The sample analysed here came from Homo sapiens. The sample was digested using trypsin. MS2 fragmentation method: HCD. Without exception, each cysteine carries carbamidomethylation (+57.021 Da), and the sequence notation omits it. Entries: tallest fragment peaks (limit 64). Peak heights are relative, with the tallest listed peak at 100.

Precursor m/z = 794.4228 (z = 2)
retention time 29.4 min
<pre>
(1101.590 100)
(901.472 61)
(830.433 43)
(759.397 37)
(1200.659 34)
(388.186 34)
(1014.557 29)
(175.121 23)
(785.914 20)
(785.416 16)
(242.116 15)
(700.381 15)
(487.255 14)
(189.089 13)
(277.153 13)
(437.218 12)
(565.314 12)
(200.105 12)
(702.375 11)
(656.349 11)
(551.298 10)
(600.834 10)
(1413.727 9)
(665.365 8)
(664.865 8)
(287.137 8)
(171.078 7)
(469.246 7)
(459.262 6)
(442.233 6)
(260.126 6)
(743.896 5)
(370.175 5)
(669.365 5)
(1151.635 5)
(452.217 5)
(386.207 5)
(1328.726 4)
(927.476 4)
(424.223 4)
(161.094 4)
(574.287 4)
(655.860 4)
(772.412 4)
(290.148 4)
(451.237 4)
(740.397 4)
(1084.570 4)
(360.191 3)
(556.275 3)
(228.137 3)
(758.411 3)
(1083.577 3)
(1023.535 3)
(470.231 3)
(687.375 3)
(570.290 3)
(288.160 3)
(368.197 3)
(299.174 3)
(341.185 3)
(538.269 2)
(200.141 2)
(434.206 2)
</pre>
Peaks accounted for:
175.12 → y1 +R
290.15 → y2 +D
437.22 → y3 +F
565.31 → y4 +K
702.38 → y5 +H
759.40 → y6 +G
830.43 → y7 +A
901.47 → y8 +A
451.24 → y8++
1014.56 → y9 +L
1101.59 → y10 +S
551.30 → y10++
1200.66 → y11 +V
600.83 → y11++
1328.73 → y12 +Q
664.87 → y12++
700.38 → y13++ +A
743.90 → y14++ +S
189.09 → b2 +TS
260.13 → b3 +A
388.19 → b4 +Q
487.26 → b5 +V
574.29 → b6 +S
687.38 → b7 +L
758.41 → b8 +A
1023.54 → b11 +AGH
1151.64 → b12 +K
1413.73 → b14 +FD
442.23 → y8-H2O++
1083.58 → y10-H2O
1084.57 → y10-NH3
655.86 → y12-H2O++
656.35 → y12-NH3++
171.08 → b2-H2O
242.12 → b3-H2O
370.18 → b4-H2O
469.25 → b5-H2O
470.23 → b5-NH3
556.28 → b6-H2O
669.37 → b7-H2O
740.40 → b8-H2O
161.09 → a2
360.19 → a4
459.26 → a5
785.42 → parent-H2O++
785.91 → parent-NH3++
200.11 → internal AQ
200.14 → internal QV-CO
228.14 → internal QV
287.14 → internal SAQ
299.17 → internal AQV
386.21 → internal SAQV
665.37 → y12++ iso1
Proposed sequence: TSAQVSLAAGHKFDR
Reliability: 0.99
Modified residues: none
Calculated mass: 1586.8165 Da
Error: +9.2 ppm
Matched intensity: 94%
Backbone bonds with an ion: 14 of 14
Protein: von Willebrand factor A domain-containing protein 5A (VWA5A, O00534)
Precursor neutral mass: 1586.831 Da
Residues the ladder does not order: none